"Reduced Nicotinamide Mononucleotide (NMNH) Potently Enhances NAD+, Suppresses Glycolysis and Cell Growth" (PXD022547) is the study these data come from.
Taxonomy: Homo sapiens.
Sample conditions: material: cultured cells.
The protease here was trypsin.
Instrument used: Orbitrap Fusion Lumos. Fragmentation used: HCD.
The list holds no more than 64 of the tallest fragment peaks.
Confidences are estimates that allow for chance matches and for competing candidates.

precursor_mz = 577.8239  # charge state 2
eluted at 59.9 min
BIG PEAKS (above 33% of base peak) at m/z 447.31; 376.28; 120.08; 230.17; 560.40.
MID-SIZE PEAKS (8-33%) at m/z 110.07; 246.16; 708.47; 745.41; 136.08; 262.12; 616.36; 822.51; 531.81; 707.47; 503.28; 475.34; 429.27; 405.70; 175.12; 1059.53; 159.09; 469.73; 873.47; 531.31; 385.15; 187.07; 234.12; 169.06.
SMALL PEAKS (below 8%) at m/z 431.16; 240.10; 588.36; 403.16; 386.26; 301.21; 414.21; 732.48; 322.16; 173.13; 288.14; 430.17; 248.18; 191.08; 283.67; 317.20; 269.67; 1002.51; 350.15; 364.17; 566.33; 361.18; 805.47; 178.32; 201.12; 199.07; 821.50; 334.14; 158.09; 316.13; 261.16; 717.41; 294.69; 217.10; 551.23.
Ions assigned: {"376.28": "y(1)", "447.31": "y(2)", "560.40": "y(3)", "707.47": "y(4)", "821.50": "y(5)", "187.07": "b(2)", "334.14": "b(3)", "169.06": "b(2)-H2O", "316.13": "b(3)-H2O", "430.17": "b(4)-H2O", "234.12": "internal-FN-CO", "262.12": "internal-FN", "120.08": "imm(F)", "230.17": "tag ion"}
Rank 1: EGFNFLAK[TMT6plex] (prob. 0.99)
PTMs: a TMT 6/10/11-plex tag on K8
Chemical formula: C52[13C]4H84N11[15N]O14
Intensity explained: 50%
Backbone bonds with an ion: 6 of 7
Taxon: Homo sapiens
Observed mass: 1153.633 Da